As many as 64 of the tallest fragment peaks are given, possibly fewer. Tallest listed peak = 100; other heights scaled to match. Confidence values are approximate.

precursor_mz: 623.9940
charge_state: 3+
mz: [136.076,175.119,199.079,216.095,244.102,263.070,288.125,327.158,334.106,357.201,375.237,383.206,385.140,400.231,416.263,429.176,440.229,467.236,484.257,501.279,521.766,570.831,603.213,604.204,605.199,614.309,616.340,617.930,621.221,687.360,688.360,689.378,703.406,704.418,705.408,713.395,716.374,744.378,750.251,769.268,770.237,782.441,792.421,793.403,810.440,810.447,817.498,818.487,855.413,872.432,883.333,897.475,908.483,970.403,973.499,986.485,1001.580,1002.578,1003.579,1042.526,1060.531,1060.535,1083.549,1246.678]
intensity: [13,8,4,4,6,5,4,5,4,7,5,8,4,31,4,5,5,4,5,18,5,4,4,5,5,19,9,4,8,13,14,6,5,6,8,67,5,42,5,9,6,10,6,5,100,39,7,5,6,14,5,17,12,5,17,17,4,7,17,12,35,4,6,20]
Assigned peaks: y1 +R at 175.119, y4 +AAV at 416.263, y6 +AE at 616.340, y7 +P at 713.395, y7 2+ at 357.201, y8 +P at 810.447, y9 +S at 897.475, y10 +Y at 1060.535, b6 at 614.309, b8 +PV at 810.440, b9 +Y at 973.499, b10 +S at 1060.531, b8-H2O at 792.421, b8-NH3 at 793.403, b10-H2O at 1042.526, b10-H2O 2+ at 521.766, a8 at 782.441, Y immonium at 136.076
ID: KLEEGGPVYSPPAEAAVR
Match probability: 90%
Mods: none
Elemental formula: C83H132N22O27
Calculated mass: 1868.9632 Da
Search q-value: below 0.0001
Order not shown by the fragments: K1-G6, P7-V8, A13-E14, A15-V17

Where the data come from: Species of origin: Sus scrofa domesticus. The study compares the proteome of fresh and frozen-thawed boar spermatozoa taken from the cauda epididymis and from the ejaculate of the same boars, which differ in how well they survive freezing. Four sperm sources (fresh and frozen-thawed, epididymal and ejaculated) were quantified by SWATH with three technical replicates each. Conditions of this sample: material: spermatozoa. The digesting enzyme was trypsin. The instrument used was TripleTOF 5600.